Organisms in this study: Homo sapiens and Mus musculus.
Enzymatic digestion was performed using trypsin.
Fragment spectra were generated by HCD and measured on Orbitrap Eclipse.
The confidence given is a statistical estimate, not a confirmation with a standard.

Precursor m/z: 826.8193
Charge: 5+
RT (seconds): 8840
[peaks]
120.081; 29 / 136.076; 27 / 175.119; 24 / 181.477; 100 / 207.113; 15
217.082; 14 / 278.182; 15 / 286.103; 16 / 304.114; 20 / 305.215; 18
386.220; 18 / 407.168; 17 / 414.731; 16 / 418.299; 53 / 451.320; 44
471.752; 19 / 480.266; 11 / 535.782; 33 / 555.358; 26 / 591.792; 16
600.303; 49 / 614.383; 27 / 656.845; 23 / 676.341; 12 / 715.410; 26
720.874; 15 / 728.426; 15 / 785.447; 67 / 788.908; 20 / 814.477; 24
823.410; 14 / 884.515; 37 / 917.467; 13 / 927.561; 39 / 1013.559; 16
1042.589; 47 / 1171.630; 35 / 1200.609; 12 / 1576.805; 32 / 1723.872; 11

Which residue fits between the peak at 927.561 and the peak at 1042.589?
Gap 115.028: aspartate (D), residue mass 115.027.

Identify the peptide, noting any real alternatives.
[TMTpro]-LHTN[Deamidated]GNQELQYQPGDHLGVFPGNHEDLVNALIER
P(correct): 95%
Next best: none in contention

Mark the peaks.
b1 at 418.299 | b8^2 at 600.303 | y9 at 1042.589 | y8 at 927.561 | y10 at 1171.630 | b7^2 at 535.782 | y14 at 1576.805 | F immonium at 120.081 | Y immonium at 136.076 | y6 at 715.410 | b2 at 555.358 | y1 at 175.119 | y7 at 814.477 | b9^2 at 656.845 | y14^2 at 788.908 | b6^2 at 471.752 | tag ion at 305.215 | b4^2 at 386.220 | int. PGDH at 407.168 | b5^2 at 414.731 | b8-17^2 at 591.792 | b10^2 at 720.874 | b2^2 at 278.182 | int. TN[Deamidated] at 217.082 | precursor-17^5 at 823.410 | y15 at 1723.872